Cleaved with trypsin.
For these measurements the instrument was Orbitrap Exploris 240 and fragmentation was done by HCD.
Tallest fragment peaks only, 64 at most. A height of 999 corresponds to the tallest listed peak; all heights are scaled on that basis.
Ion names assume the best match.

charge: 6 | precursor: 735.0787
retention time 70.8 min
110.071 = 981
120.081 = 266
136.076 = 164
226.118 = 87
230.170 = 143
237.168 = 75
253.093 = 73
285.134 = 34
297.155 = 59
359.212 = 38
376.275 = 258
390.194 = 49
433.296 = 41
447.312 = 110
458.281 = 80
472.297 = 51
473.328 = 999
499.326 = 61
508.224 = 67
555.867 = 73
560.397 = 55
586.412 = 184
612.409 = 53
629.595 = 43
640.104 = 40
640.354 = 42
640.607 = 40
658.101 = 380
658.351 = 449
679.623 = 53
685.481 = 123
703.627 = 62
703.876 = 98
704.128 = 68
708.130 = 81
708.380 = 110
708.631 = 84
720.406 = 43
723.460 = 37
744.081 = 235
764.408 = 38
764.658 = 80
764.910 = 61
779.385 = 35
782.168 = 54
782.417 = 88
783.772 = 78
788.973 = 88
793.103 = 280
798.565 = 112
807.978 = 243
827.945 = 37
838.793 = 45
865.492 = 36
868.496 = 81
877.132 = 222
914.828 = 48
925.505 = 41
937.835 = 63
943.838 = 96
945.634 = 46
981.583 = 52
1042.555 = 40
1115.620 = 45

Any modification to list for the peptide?
Yes (a TMT 6/10/11-plex tag on the N-terminus, a TMT 6/10/11-plex tag on K5, carbamidomethylation on C13 and a TMT 6/10/11-plex tag on K32).

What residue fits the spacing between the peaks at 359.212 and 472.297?
A difference of 113.085 is observed; it matches leucine or isoleucine (L/I), residue mass 113.084.

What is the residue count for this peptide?
Residues: 32.

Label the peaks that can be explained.
- 376.275: y1
- 473.328: y2
- 237.168: y2++
- 586.412: y3
- 685.481: y4
- 798.565: y5
- 945.634: y6
- 788.973: y12++
- 640.354: y29^6
- 359.212: b1
- 472.297: b2
- 499.326: b5++
- 555.867: b6++
- 612.409: b7++
- 807.978: b10++
- 865.492: b11++
- 720.406: b14+++
- 1115.620: b15++
- 744.081: b15+++
- 793.103: b16+++
- 838.793: b17+++
- 877.132: b18+++
- 914.828: b19+++
- 943.838: b20+++
- 1042.555: b23+++
- 226.118: int(PQ)
- 253.093: int(HD)
- 285.134: int(FH)
- 297.155: int(PQA)
- 110.071: Imm-H
- 120.081: Imm-F
- 230.170: intact tag

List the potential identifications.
{"[TMT6plex]-EIPAK[TMT6plex]IIFEDDRC[Carbamidomethyl]LAFHDISPQAPTHFLVIPK[TMT6plex]": 0.99}